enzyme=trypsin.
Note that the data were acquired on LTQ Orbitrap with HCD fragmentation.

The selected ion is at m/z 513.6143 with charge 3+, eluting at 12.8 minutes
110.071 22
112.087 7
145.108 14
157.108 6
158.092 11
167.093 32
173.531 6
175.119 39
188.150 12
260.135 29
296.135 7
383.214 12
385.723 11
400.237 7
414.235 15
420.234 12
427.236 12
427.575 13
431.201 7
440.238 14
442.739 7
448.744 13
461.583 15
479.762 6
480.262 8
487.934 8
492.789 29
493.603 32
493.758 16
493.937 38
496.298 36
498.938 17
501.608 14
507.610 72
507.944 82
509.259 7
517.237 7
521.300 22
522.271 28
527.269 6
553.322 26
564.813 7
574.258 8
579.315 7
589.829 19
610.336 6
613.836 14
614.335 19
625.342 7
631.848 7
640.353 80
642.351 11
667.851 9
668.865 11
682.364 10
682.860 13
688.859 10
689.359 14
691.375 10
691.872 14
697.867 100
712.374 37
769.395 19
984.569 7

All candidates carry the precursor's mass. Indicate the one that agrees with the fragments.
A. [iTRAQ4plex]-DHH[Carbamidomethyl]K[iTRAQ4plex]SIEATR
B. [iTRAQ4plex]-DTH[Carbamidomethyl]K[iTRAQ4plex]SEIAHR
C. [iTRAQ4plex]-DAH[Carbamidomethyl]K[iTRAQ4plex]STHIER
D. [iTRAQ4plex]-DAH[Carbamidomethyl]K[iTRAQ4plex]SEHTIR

Candidate B.

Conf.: 0.85
Interpreted peaks:
175.119 → y1 +R
383.214 → y3 +AH
496.298 → y4 +I
625.342 → y5 +E
712.374 → y6 +S
984.569 → y7 +K[iTRAQ4plex]
492.789 → y7^2
589.829 → y8^2 +H[Carbamidomethyl]
640.353 → y9^2 +T
427.236 → y9^3
260.135 → b1 +[iTRAQ4plex]-D
414.235 → b4^2 +TH[Carbamidomethyl]K[iTRAQ4plex]
522.271 → b6^2 +SE
614.335 → b8^2 +IA
682.860 → b9^2 +H
157.108 → y1-H2O
158.092 → y1-NH3
448.744 → b5-H2O^2
527.269 → a3
507.610 → prec-H2O^3
296.135 → int. TH[Carbamidomethyl]
110.071 → H immonium
112.087 → R-NH3 immonium
145.108 → whole tag
427.575 → y9^3 iso1
507.944 → prec-H2O^3 iso1